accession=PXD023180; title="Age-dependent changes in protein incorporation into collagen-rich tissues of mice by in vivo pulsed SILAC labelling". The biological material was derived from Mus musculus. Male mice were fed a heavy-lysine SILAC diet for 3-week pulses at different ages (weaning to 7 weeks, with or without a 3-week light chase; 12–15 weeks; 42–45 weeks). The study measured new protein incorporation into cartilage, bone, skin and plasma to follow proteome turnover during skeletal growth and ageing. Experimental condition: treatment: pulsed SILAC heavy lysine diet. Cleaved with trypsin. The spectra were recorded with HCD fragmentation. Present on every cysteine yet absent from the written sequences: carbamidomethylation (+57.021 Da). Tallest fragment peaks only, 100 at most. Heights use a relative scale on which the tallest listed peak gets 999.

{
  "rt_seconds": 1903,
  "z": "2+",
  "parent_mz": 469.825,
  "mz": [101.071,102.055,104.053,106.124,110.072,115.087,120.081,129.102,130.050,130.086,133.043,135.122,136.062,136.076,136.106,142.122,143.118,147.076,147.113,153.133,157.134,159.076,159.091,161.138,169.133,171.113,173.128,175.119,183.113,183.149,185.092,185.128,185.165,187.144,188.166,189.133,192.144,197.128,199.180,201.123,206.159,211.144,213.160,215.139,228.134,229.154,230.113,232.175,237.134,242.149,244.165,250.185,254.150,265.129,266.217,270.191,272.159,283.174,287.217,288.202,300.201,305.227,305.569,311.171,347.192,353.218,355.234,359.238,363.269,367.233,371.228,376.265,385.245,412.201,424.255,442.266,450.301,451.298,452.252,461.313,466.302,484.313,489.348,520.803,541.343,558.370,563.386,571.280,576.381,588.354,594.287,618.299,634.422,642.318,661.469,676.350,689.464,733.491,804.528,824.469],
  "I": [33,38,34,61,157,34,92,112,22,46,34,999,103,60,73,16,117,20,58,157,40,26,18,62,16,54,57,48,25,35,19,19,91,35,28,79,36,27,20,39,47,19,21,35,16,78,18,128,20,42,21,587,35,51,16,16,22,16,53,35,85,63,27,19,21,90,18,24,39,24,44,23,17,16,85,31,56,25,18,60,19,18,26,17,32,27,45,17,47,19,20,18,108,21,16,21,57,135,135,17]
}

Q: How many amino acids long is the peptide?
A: Peptide length = 9 residues.

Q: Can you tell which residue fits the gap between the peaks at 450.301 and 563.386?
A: The separation is 113.085, consistent with leucine or isoleucine (L/I) at residue mass 113.084.

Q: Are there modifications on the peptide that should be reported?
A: The answer is yes: a heavy SILAC label on K1 and a heavy SILAC label on K9.

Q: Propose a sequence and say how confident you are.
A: K(+6)AVAISLPK(+6) (0.99)

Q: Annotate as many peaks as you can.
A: 135.12 -> y1-H2O, 250.19 -> y2, 153.13 -> y1, 804.53 -> y8, 733.49 -> y7, 232.18 -> y2-H2O, 634.42 -> y6, 189.13 -> b2-NH3, 136.11 -> y1-NH3, 305.23 -> b3, 461.31 -> prec-NH3++, 689.46 -> b7, 450.30 -> y4, 287.22 -> b3-H2O, 206.16 -> b2, 576.38 -> b6, 563.39 -> y5, 371.23 -> internal VAIS, 242.15 -> internal AVA, 363.27 -> y3, 254.15 -> internal AIS-H2O, 288.20 -> b3-NH3, 558.37 -> b6-H2O, 489.35 -> b5, 359.24 -> b4-NH3, 376.27 -> b4, 272.16 -> internal AIS, 355.23 -> internal AVAI, 385.25 -> b8-NH3++, 661.47 -> a7